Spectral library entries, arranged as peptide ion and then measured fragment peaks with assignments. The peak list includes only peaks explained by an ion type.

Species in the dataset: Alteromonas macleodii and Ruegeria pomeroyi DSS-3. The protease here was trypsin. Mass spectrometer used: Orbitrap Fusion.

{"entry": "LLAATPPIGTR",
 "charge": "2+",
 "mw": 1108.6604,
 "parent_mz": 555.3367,
 "ions": [[158.092, 7, "y(1)-NH3"], [175.119, 50, "y(1)"], [199.180, 78, "a(2)"], [226.118, 12, "int(AAT-H2O)"], [227.175, 60, "b(2)"], [244.129, 11, "int(AAT)"], [256.165, 7, "int(LAA)"], [268.165, 7, "int(PIG)"], [296.161, 4, "int(TPP)"], [298.212, 28, "b(3)"], [320.693, 25, "y(6) 2+"], [333.188, 9, "y(3)"], [357.212, 6, "int(LAAT)"], [362.210, 5, "y(7)-H2O 2+"], [397.729, 5, "y(8)-H2O 2+"], [543.325, 18, "y(5)"], [622.371, 4, "y(6)-H2O"], [623.351, 16, "y(6)-NH3"], [640.377, 100, "y(6)"], [741.425, 42, "y(7)"], [794.451, 5, "y(8)-H2O"], [812.464, 36, "y(8)"], [865.484, 12, "y(9)-H2O"], [883.498, 96, "y(9)"], [996.575, 5, "y(10)"]]}
Reliability: confident

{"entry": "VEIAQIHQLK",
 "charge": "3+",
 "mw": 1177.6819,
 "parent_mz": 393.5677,
 "ions": [[201.123, 100, "a(2)"], [229.117, 43, "b(2)"], [260.197, 12, "y(2)"], [263.161, 6, "y(4) 2+"], [313.186, 28, "int(IAQ)"], [370.245, 23, "y(3)-H2O"], [371.227, 25, "y(3)-NH3"], [375.220, 30, "y(6)-NH3 2+"], [379.208, 46, "int(QIH)"], [388.255, 26, "y(3)"], [413.238, 6, "b(4)"], [419.250, 32, "y(7) 2+"], [450.245, 17, "int(AQIH)"], [475.793, 7, "y(8) 2+"], [492.292, 9, "int(IHQL)"], [525.314, 71, "y(4)"], [531.309, 8, "y(9)-H2O 2+"], [638.398, 52, "y(5)"], [749.432, 21, "y(6)-NH3"], [766.456, 23, "y(6)"], [820.462, 8, "y(7)-NH3"], [837.493, 62, "y(7)"]]}
Reliability: confident

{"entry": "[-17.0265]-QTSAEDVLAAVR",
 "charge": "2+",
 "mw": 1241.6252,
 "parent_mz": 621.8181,
 "ions": [[157.133, 11, "int(LA-CO)"], [158.092, 12, "y(1)-NH3"], [159.076, 15, "int(SA)"], [171.112, 14, "int(AV)"], [173.092, 9, "int(AE-CO)"], [175.119, 73, "y(1)"], [185.092, 8, "a(2)"], [185.128, 12, "int(LA)"], [187.108, 13, "int(DV-CO)"], [195.076, 13, "b(2)-H2O"], [201.087, 26, "int(AE)"], [213.087, 5, "b(2)"], [215.102, 4, "int(DV)"], [242.150, 5, "int(AAV)"], [245.076, 4, "int(ED)"], [256.165, 5, "int(LAA)"], [257.160, 5, "y(2)-NH3"], [270.108, 5, "int(SAE-H2O)"], [272.124, 9, "a(3)"], [274.186, 23, "y(2)"], [282.107, 22, "b(3)-H2O"], [288.118, 11, "int(SAE)"], [300.119, 29, "b(3)"], [316.112, 16, "int(AED)"], [343.161, 18, "a(4)"], [345.225, 46, "y(3)"], [353.144, 48, "b(4)-H2O"], [371.156, 41, "b(4)"], [403.146, 9, "int(SAED)"], [416.261, 69, "y(4)"], [500.200, 18, "b(5)"], [529.345, 80, "y(5)"], [597.211, 9, "b(6)-H2O"], [615.221, 24, "b(6)"], [628.414, 41, "y(6)"], [714.290, 5, "b(7)"], [743.440, 100, "y(7)"], [827.377, 4, "b(8)"], [872.485, 53, "y(8)"], [943.517, 9, "y(9)"]]}
Reliability: confident